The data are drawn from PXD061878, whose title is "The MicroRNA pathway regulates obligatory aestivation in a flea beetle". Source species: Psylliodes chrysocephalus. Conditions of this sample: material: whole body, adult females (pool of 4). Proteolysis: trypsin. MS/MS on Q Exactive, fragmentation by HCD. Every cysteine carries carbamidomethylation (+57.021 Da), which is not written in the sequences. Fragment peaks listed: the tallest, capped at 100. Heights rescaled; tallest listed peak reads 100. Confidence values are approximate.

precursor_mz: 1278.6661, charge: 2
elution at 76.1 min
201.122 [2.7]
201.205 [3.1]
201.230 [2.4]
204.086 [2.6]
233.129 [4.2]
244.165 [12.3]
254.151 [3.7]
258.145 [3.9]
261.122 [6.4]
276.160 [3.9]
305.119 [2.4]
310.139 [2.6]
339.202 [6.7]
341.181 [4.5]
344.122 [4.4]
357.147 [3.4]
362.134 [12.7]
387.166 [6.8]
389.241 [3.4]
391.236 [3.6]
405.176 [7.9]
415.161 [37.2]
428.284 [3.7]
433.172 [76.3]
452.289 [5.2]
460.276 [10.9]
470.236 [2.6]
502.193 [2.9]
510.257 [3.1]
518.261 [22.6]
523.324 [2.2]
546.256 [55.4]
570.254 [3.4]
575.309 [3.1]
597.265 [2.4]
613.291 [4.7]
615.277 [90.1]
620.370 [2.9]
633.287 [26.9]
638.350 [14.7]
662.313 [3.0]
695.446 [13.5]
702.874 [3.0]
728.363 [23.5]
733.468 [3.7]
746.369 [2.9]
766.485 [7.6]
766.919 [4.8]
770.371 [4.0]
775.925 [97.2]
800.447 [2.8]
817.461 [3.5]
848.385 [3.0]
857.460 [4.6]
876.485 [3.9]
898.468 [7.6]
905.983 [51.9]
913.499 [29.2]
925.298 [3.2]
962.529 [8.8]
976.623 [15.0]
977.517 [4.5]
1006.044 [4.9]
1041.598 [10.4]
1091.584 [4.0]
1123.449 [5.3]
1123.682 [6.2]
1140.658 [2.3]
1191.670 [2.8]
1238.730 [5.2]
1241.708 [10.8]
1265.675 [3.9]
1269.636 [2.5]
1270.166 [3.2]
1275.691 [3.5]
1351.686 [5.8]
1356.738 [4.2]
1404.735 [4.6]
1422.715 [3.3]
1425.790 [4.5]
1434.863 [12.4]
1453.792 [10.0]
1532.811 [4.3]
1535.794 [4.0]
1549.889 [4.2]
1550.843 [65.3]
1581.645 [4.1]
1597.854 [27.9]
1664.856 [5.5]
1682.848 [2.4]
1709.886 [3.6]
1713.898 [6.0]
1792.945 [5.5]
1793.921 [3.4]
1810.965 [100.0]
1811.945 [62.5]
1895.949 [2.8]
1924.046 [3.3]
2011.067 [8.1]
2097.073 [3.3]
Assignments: 276.160 -> y2 | 389.241 -> y3 | 460.276 -> y4 | 575.309 -> y5 | 913.499 -> y8 | 1041.598 -> y9 | 1140.658 -> y10 | 1241.708 -> y11 | 1356.738 -> y12 | 1453.792 -> y13 | 1550.843 -> y14 | 775.925 -> y14++ | 1713.898 -> y15 | 857.460 -> y15++ | 1810.965 -> y16 | 905.983 -> y16++ | 1924.046 -> y17 | 962.529 -> y17++ | 2011.067 -> y18 | 1006.044 -> y18++ | 362.134 -> b3 | 433.172 -> b4 | 546.256 -> b5 | 633.287 -> b6 | 746.369 -> b7 | 2097.073 -> b19 | 258.145 -> y2-H2O | 1532.811 -> y14-H2O | 766.919 -> y14-H2O++ | 1792.945 -> y16-H2O | 1793.921 -> y16-NH3 | 344.122 -> b3-H2O | 415.161 -> b4-H2O | 615.277 -> b6-H2O | 728.363 -> b7-H2O | 405.176 -> a4 | 518.261 -> a5 | 1270.166 -> p-NH3++ | 201.122 -> IS internal | 233.129 -> PY-CO internal | 261.122 -> PY internal | 310.139 -> PPD internal | 339.202 -> PQL internal | 510.257 -> PPDTV internal | 570.254 -> PYPPD internal | 638.350 -> PPDTVK internal
ID: [-17.0265]-QYSAISIPYPPDTVKPQLDALEK, firm, 99%
Theoretical neutral mass: 2555.3159 Da; Mass error: +0.7 ppm; Share of listed intensity explained: 72%; Cleavages seen: 17 of 22; From protein: ATP synthase subunit d, mitochondrial (PSYICH_LOCUS6147, A0A9P0CL57); Protein positions: 73-95; Organism: Psylliodes chrysocephalus; Measured neutral mass: 2555.318 Da; Residues the ladder does not order: Q1-S3, P16-L18, E22-K23